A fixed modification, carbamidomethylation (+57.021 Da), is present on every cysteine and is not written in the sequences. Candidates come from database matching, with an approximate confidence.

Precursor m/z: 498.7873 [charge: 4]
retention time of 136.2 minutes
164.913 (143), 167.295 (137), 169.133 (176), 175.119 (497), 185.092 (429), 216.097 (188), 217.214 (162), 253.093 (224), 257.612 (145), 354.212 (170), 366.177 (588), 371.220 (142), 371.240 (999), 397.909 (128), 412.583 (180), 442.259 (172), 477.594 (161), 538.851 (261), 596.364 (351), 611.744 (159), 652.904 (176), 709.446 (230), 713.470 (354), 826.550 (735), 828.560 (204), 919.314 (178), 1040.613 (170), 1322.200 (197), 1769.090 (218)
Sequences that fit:
  DPNTFLIDHLLTLKPVR | firm
Chemical formula: C92H150N24O25
Calculated mass: 1991.1204 Da
Precursor error: -0.2 ppm
Intensity explained: 68%
Cleavages seen: 8 of 16
Protein match: Eukaryotic translation initiation factor 3 subunit M (EIF3M, A0A671VKU3)
Taxon: Sparus aurata
Observed mass: 1991.120 Da
Order taken from the database: D1-F5, H9-L10, T12-K14, P15-V16
What each peak is: 175.12 [y1+] | 185.09 [a2+] | 216.10 [NT internal] | 253.09 [DH internal] | 354.21 [y3-NH3+] | 366.18 [IDH internal] | 371.24 [y3+] | 397.91 [y10+++] | 538.85 [y9++] | 596.36 [y10++] | 652.90 [y11++] | 709.45 [y12++] | 713.47 [y6+] | 826.55 [y7+]

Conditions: The sample material stems from Sparus aurata. Proteolytic enzyme: trypsin. Instrument used: Q Exactive.